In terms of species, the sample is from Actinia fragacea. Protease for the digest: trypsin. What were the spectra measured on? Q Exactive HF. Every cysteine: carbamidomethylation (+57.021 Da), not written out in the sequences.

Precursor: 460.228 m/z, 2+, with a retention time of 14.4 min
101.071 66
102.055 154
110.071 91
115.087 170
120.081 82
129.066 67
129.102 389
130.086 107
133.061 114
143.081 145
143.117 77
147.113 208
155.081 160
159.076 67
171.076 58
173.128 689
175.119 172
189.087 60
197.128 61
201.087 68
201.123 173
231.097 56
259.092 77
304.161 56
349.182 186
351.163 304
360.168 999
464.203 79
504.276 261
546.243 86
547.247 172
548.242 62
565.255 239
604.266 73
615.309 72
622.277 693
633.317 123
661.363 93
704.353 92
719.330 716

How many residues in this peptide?
The peptide is 9 residues long.

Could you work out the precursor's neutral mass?
M = (m/z − 1.00728) × 2 = 918.441 Da.

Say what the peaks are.
  175.119 y1
  349.182 y3
  565.255 y5
  622.277 y6
  719.330 y7
  360.168 y7++
  201.123 b2
  547.247 y5-H2O
  604.266 y6-H2O
  351.163 y7-H2O++
  173.128 a2
  155.081 internal-PG
  159.076 internal-GT

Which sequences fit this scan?
SLPGTDSSR - 99%

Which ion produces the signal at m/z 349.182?
m/z 349.182 is identified as y3, representing the last 3 residues (SSR), charge 1+.

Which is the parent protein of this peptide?
Cytosolic 5'-nucleotidase 1A-like isoform X1 (LOC116304153, A0A6P8IS18, Actinia tenebrosa), residues 108 to 116.

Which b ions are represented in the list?
b2.

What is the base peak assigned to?
For m/z 360.168, the assignment is y7++: the last 7 residues (PGTDSSR), charge 2+.